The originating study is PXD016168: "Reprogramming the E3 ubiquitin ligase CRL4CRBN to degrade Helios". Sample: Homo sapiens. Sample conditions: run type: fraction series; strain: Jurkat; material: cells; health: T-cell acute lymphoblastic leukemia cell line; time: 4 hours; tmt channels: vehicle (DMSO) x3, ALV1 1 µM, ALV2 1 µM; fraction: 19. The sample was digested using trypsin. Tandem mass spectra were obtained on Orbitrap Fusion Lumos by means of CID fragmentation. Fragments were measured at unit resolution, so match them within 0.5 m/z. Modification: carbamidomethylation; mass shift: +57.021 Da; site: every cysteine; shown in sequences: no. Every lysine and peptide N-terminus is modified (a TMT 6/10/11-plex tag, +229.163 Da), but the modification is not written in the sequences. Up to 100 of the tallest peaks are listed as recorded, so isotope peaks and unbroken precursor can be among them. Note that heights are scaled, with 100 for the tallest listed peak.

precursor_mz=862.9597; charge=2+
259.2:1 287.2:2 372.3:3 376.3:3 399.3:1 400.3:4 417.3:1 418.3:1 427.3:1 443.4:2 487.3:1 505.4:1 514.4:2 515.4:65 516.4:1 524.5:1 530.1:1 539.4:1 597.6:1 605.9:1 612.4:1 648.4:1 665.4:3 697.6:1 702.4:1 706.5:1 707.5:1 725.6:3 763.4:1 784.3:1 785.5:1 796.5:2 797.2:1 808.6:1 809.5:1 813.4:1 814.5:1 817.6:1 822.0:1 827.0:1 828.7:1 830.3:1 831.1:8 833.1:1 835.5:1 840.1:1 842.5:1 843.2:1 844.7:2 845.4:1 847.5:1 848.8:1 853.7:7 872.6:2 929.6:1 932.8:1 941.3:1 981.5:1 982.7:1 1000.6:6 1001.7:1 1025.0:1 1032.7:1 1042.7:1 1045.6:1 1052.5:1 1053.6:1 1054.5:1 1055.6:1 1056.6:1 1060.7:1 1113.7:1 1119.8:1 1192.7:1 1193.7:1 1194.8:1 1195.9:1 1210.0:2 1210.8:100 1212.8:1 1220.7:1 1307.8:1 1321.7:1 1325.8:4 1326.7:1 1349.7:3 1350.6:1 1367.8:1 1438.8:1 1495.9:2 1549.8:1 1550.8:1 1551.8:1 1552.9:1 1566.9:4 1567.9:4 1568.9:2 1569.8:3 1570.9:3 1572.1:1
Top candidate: GLDPLFGMCEK [0.99]
Formula: C71[13C]8H127N15[15N]2O21S2
Theoretical neutral mass: 1723.9043 Da
Error: +0.3 ppm
From protein: Integrator complex subunit 4 (INTS4, Q96HW7)
Species: Homo sapiens
Neutral mass: 1723.905 Da
Matched peaks:
1210.8  y8
515.4  b3
1000.6  y6
400.3  b2
1325.8  y9
372.3  a2
725.6  b5
376.3  y1
665.4  y3
1349.7  b10
287.2  b1
516.4  b3 M+1
1326.7  y9 M+1
1001.7  y6 M+1
1350.6  b10 M+1